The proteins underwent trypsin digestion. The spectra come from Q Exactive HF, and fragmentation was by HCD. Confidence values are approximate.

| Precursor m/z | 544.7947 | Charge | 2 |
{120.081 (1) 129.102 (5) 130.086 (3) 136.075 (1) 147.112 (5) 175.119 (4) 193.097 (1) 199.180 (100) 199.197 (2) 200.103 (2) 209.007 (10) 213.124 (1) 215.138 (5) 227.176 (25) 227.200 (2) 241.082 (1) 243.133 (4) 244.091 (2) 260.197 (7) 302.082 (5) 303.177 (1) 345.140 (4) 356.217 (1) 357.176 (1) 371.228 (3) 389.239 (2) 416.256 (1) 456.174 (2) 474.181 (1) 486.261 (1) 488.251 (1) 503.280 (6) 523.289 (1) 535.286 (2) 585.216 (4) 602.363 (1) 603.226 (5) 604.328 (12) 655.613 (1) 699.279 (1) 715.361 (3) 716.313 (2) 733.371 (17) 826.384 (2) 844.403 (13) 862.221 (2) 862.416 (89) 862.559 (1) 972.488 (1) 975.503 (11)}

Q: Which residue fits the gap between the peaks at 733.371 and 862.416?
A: Measured gap 129.045 versus residue mass 129.043: a match to glutamate (E).

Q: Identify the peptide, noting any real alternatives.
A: LIEETNELK
Reliability: secure
Alternative assignments: none found

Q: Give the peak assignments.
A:
| m/z | ion |
|---|---|
| 147.112 | y1 |
| 260.197 | y2 |
| 389.239 | y3 |
| 503.280 | y4 |
| 604.328 | y5 |
| 733.371 | y6 |
| 862.416 | y7 |
| 975.503 | y8 |
| 488.251 | y8^2+ |
| 227.176 | b2 |
| 356.217 | b3 |
| 129.102 | y1-H2O |
| 130.086 | y1-NH3 |
| 371.228 | y3-H2O |
| 486.261 | y4-NH3 |
| 715.361 | y6-H2O |
| 844.403 | y7-H2O |
| 199.180 | a2 |
| 215.138 | internal IE-CO |
| 243.133 | internal IE |
| 244.091 | internal NE |
| 345.140 | internal ETN |
| 357.176 | internal NEL |
| 474.181 | internal EETN |

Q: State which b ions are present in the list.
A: b2 and b3.